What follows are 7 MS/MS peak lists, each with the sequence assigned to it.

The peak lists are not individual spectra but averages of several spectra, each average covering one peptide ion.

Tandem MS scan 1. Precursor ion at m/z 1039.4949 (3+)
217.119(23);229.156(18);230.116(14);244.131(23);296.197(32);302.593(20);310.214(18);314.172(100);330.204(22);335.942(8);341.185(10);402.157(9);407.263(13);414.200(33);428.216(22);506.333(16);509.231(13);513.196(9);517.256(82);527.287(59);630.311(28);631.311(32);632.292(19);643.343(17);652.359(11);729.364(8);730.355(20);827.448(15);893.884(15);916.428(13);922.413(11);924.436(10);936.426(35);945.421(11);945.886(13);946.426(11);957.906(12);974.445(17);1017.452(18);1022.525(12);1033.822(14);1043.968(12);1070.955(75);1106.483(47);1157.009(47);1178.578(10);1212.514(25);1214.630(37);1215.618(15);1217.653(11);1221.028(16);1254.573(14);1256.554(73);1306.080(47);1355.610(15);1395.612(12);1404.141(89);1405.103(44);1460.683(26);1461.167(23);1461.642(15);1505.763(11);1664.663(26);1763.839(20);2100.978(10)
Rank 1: VPLPVVAQTAPEQPEENNADNRDN[Deamidated]GGMPR
Confidence: 0.95
Also possible: VPLPVVAQTAPEQPEENNADN[Deamidated]RDNGGMPR (prob. 0.05)
The site of the modification is ambiguous.
Calculated monoisotopic mass: 3115.4629 Da
What each peak is, taking the likeliest candidate: internal-QT = 230.116 | internal-PVV = 296.197 | b_3 = 310.214 | b_4 = 407.263 | b_5 = 506.333 | y_9++ = 509.231 | y_5 = 517.256 | y_6 = 632.292 | y_16++ = 893.884 | y_26+++ = 936.426 | y_17++ = 957.906 | y_9 = 1017.452 | precursor-NH3+++ = 1033.822 | y_19++ = 1070.955 | y_20++ = 1106.483 | y_21++ = 1157.009 | y_22-NH3++ = 1212.514 | y_22++ = 1221.028 | y_23++ = 1256.554 | y_24++ = 1306.080 | y_25++ = 1355.610 | y_26-NH3++ = 1395.612 | y_26++ = 1404.141 | y_27++ = 1460.683 | y_27++ isotope = 1461.167

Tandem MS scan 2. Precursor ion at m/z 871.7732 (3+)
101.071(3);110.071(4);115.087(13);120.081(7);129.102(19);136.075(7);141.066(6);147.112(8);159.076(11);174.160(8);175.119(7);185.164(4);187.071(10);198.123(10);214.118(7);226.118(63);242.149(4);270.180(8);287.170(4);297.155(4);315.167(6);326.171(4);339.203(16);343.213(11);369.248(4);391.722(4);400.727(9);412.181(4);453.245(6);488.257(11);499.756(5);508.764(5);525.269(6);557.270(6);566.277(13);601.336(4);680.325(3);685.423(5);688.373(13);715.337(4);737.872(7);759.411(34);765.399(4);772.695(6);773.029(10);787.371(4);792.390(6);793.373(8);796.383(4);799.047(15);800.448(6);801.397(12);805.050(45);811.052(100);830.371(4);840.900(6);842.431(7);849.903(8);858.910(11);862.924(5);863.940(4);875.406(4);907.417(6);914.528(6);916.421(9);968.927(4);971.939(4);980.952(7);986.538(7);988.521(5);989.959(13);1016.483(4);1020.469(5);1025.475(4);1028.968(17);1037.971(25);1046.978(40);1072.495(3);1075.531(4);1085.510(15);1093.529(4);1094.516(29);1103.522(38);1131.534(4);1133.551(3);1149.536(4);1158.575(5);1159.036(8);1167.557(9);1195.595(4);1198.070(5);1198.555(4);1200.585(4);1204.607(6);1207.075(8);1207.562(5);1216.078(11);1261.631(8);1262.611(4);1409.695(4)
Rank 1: VNTIEERPGGAAN[Deamidated]VAM[Oxidation]NIASLGANAR
Confidence: 0.90
Calculated monoisotopic mass: 2612.2977 Da
From protein: Bifunctional protein HldE (hldE, P76658)
What each peak is: y_1 = 175.119 | b_2 = 214.118 | a_3 = 287.170 | b_3-H2O = 297.155 | b_3 = 315.167 | y_5 = 488.257 | y_6 = 601.336 | y_7 = 688.373 | y_8 = 759.411 | b_7 = 842.431 | y_10 = 986.538 | y_22++ = 1093.529 | y_11 = 1133.551 | b_12 = 1195.595 | y_24++ = 1200.585 | y_12 = 1204.607 | b_14 = 1409.695

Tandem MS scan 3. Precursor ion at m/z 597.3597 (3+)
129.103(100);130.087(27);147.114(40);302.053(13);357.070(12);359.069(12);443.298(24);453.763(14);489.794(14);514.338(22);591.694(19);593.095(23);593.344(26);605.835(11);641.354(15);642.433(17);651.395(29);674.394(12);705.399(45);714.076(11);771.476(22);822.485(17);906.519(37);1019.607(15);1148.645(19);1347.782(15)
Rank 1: VQARPVPSALEKAPAKK
Confidence: 0.90
Calculated monoisotopic mass: 1789.0574 Da
From protein: DNA polymerase III subunit tau (dnaX, P06710)
What each peak is: y_1-H2O = 129.103 | y_1-NH3 = 130.087 | y_1 = 147.114 | y_4 = 443.298 | b_9++ = 453.763 | y_5 = 514.338 | y_6 = 642.433 | b_6 = 651.395 | b_13++ = 674.394 | y_7 = 771.476 | b_16++ = 822.485 | b_9 = 906.519 | b_10 = 1019.607 | b_11 = 1148.645 | b_13 = 1347.782

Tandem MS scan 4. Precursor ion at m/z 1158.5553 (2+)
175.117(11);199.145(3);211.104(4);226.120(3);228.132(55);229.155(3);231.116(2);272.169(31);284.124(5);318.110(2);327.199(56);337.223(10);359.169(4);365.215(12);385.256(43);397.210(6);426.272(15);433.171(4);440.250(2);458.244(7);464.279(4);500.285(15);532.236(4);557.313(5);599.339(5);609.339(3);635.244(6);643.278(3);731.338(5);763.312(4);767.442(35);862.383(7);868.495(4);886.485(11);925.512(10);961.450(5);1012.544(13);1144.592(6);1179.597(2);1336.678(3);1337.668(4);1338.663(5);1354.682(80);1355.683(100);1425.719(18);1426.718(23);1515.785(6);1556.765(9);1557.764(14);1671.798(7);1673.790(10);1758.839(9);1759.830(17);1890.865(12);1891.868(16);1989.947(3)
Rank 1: VQVVMSDMAPN[Deamidated]MSGTPAVDIPR
Confidence: 0.99
Calculated monoisotopic mass: 2315.0960 Da
From protein: Ribosomal RNA large subunit methyltransferase E (rlmE, P0C0R7)
What each peak is: y_1 = 175.117 | internal-VV = 199.145 | b_2-NH3 = 211.104 | b_2 = 228.132 | internal-VM = 231.116 | y_2 = 272.169 | internal-APN[Deamidated] = 284.124 | internal-DMA = 318.110 | b_3 = 327.199 | y_3 = 385.256 | b_4 = 426.272 | internal-VMSD = 433.171 | internal-QVVM = 458.244 | y_4 = 500.285 | b_5 = 557.313 | y_5 = 599.339 | y_7 = 767.442 | y_8 = 868.495 | y_9 = 925.512 | b_9 = 961.450 | y_10 = 1012.544 | y_13-H2O = 1337.668 | y_13-NH3 = 1338.663 | y_13 = 1355.683 | y_14 = 1426.718 | y_15 = 1557.764 | y_17 = 1759.830 | y_18 = 1890.865 | y_18 isotope = 1891.868 | y_19 = 1989.947

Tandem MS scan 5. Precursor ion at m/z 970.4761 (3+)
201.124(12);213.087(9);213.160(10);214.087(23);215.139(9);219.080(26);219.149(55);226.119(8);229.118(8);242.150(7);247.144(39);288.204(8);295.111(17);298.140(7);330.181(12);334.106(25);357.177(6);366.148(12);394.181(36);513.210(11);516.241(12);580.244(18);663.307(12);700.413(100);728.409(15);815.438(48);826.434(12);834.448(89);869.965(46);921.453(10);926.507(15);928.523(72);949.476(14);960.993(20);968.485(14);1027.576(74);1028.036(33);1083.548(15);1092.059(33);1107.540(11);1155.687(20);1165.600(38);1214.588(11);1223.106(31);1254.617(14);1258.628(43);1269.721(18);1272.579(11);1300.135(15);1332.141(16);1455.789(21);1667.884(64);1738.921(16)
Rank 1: VFM[Oxidation]ADFEDSLAPDWNKVIDGQINLR
Confidence: 0.99
Calculated monoisotopic mass: 2908.4065 Da
From protein: Malate synthase A (aceB, P08997)
What each peak is: internal-SL = 201.124 | internal-PD = 213.087 | internal-VI = 213.160 | internal-M[Oxidation]A = 219.080 | a_2 = 219.149 | internal-ID = 229.118 | internal-QI = 242.150 | b_2 = 247.144 | y_2 = 288.204 | internal-FM[Oxidation] = 295.111 | b_3-CH4SO = 330.181 | internal-M[Oxidation]AD = 334.106 | internal-FM[Oxidation]A = 366.148 | b_3 = 394.181 | internal-PDWN = 513.210 | b_5-CH4SO = 516.241 | b_5 = 580.244 | b_6-CH4SO = 663.307 | y_6 = 700.413 | y_12++ = 728.409 | y_7 = 815.438 | y_14++ = 834.448 | y_15++ = 869.965 | y_16++ = 926.507 | y_8 = 928.523 | y_19-NH3++ = 1083.548 | y_19++ = 1092.059 | y_10 = 1155.687 | y_20++ = 1165.600 | y_21-NH3++ = 1214.588 | y_21++ = 1223.106 | y_22++ = 1258.628 | y_11 = 1269.721 | y_23-CH4SO++ = 1300.135 | y_23++ = 1332.141 | y_14 = 1667.884 | y_15 = 1738.921

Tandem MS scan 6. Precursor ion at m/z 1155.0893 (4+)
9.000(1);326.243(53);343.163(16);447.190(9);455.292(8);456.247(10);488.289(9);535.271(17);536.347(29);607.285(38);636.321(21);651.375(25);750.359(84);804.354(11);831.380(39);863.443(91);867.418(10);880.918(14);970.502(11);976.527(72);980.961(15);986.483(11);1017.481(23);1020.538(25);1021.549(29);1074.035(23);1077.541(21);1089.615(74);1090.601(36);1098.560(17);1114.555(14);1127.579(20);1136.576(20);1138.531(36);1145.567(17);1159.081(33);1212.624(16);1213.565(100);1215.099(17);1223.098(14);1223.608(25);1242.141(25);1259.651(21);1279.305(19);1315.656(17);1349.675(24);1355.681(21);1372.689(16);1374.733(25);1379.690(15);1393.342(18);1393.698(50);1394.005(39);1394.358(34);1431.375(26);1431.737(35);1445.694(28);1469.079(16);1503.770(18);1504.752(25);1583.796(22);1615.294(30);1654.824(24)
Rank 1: VLLLDN[Deamidated]LSDYIKPGMSVEAIQGIIASM[Oxidation]KGDYEDRVDDYIIK
Confidence: 0.90
Calculated monoisotopic mass: 4616.3281 Da
From protein: Pole-localizer protein TmaR (tmaR, P0A8M6)
What each peak is: b_3 = 326.243 | internal-MSVE = 447.190 | internal-LLLD = 455.292 | y_4 = 536.347 | y_5 = 651.375 | y_17++ = 1017.481 | y_18++ = 1074.035 | y_20++ = 1159.081 | y_21++ = 1223.098 | y_21++ isotope = 1223.608 | y_34+++ = 1279.305 | y_24++ = 1379.690 | y_37+++ = 1393.698 | y_38+++ = 1431.375 | y_39+++ = 1469.079 | y_29++ = 1615.294

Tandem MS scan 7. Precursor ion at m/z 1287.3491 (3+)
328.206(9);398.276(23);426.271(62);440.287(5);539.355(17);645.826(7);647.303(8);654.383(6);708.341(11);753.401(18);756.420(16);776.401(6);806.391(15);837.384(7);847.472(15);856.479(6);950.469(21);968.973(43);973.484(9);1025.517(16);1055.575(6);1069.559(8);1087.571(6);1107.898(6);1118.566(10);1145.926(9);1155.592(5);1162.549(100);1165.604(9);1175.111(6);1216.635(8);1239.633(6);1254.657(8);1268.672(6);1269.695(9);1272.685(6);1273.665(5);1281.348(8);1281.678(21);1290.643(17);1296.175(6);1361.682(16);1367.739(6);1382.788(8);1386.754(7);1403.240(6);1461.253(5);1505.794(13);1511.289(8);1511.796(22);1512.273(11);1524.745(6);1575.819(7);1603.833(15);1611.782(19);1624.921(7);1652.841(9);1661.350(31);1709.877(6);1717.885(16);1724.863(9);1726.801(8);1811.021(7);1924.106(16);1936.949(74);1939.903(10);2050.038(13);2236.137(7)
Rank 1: VINVIN[Deamidated]GKTDTLLEISVLPLDSYAKPDIEANYQGR
Confidence: 0.99
Calculated monoisotopic mass: 3859.0255 Da
From protein: Outer membrane protein Slp (slp, P37194)
What each peak is: a_4 = 398.276 | b_4 = 426.271 | internal-INVI = 440.287 | b_5 = 539.355 | y_11++ = 645.826 | internal-PLDSYA = 647.303 | b_6 = 654.383 | y_6 = 708.341 | b_14++ = 756.420 | y_14++ = 806.391 | y_7 = 837.384 | b_16-H2O++ = 847.472 | b_16++ = 856.479 | y_8 = 950.469 | y_17++ = 968.973 | y_18++ = 1025.517 | b_10 = 1055.575 | y_20++ = 1118.566 | y_10 = 1162.549 | y_21++ = 1175.111 | y_33+++ = 1216.635 | y_22++ = 1239.633 | b_12 = 1269.695 | precursor-H2O+++ = 1281.348 | precursor-NH3+++ = 1281.678 | y_11 = 1290.643 | y_23++ = 1296.175 | y_12 = 1361.682 | b_13 = 1382.788 | y_25++ = 1403.240 | y_27++ = 1511.289 | y_27++ isotope = 1511.796 | y_27++ 2nd isotope = 1512.273 | y_13 = 1524.745 | y_29++ = 1603.833 | y_14 = 1611.782 | b_15 = 1624.921 | y_30-NH3++ = 1652.841 | y_30++ = 1661.350 | y_31++ = 1717.885 | y_15 = 1726.801 | b_17 = 1811.021 | b_18 = 1924.106 | y_17 = 1936.949 | y_18 = 2050.038 | y_20 = 2236.137

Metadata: Sample from Escherichia coli. MS/MS fragmentation: HCD.